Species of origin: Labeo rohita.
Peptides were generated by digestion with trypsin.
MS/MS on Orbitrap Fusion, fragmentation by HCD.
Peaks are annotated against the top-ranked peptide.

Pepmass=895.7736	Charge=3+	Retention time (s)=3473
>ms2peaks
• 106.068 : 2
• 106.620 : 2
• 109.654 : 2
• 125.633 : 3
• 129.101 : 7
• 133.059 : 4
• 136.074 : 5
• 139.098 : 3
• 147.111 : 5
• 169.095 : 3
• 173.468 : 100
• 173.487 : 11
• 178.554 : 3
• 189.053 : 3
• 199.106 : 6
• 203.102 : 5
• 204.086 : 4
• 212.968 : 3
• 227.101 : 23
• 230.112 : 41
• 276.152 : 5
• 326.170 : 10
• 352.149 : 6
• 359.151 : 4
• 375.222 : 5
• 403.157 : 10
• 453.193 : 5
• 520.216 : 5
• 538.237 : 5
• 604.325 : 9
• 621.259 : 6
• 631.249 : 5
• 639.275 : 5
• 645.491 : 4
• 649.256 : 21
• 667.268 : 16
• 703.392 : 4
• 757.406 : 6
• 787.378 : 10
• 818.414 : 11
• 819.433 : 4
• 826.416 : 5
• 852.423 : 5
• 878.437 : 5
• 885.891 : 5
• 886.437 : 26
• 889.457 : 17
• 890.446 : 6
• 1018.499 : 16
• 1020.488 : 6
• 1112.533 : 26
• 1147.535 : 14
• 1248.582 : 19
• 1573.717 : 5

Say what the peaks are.
147.111 [y1+], 276.152 [y2+], 375.222 [y3+], 604.325 [y5+], 703.392 [y6+], 818.414 [y7+], 889.457 [y8+], 1018.499 [y9+], 1147.535 [y10+], 1248.582 [y11+], 1573.717 [y14+], 787.378 [y14++], 757.406 [b7+], 886.437 [b8+], 1112.533 [b10+], 129.101 [y1-H2O+], 326.170 [internal-PEV], 453.193 [internal-EPEP]

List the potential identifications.
#1 KIDTVEAEPEPEVTEEADVTQVEK	99%

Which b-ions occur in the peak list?
b7, b8 and b10.

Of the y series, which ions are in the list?
y1, y2, y3, y5, y6, y7, y8, y9, y10, y11 and y14.